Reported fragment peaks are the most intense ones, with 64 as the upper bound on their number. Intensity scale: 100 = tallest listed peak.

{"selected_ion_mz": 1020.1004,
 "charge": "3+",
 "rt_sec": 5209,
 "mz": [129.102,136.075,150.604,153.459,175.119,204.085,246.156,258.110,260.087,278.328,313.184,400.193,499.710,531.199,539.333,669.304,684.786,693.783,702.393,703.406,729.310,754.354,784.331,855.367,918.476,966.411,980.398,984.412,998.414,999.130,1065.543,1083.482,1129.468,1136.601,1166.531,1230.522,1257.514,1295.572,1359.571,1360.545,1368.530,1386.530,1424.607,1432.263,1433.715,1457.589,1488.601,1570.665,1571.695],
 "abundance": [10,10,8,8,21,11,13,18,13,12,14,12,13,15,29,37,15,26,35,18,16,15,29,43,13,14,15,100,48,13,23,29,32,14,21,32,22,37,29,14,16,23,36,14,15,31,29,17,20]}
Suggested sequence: EGGRPAADEDMQEALEEM(ox)VEADEMYAR (firm)
Modified residues: oxidation on M18 | Formula: C123H192N34O51S3 | Theoretical neutral mass: 3057.2638 Da | Share of listed intensity explained: 65% | Bonds covered: 17 of 26 | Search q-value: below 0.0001 | Protein's organism: Toxoplasma gondii | Precursor neutral mass: 3057.279 Da
Interpreted peaks: [(136.075, "immonium Y"), (175.119, "y_1+"), (246.156, "y_2+"), (258.110, "internal QE"), (400.193, "b_4+"), (499.710, "b_10++"), (669.304, "y_5+"), (684.786, "b_13-H2O++"), (693.783, "b_13++"), (729.310, "b_14++"), (754.354, "b_8+"), (784.331, "y_6+"), (855.367, "y_7+"), (966.411, "y_8-H2O+"), (980.398, "b_10-H2O+"), (984.412, "y_8+"), (998.414, "b_10+"), (1083.482, "y_9+"), (1129.468, "b_11+"), (1230.522, "y_10+"), (1257.514, "b_12+"), (1359.571, "y_11+"), (1368.530, "b_13-H2O+"), (1424.607, "y_12-CH4SO+"), (1457.589, "b_14+"), (1488.601, "y_12+"), (1570.665, "b_15+")]

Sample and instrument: Sampled organism(s): Toxoplasma gondii ME49. The sample: strain: ME49; extract: in-gel tryptic digest. Digestion of the proteins employed trypsin. MS instrument: Orbitrap Eclipse.